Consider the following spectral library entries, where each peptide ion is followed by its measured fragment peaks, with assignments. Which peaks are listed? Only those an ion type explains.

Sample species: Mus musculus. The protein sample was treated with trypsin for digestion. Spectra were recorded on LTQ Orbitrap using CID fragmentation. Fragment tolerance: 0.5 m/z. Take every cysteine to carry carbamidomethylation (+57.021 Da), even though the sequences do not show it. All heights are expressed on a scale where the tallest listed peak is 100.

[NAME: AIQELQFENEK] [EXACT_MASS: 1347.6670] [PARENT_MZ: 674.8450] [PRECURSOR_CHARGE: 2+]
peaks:
390.3/38 [y3]; 442.3/28 [b4]; 519.3/35 [y4]; 555.4/86 [b5]; 639.3/33 [y10²⁺]; 776.5/91 [y6-H2O]; 794.5/71 [y6]; 890.5/27 [y7-NH3]; 907.6/57 [y7]; 1073.5/100 [b9]
Estimated confidence: very strong, 99%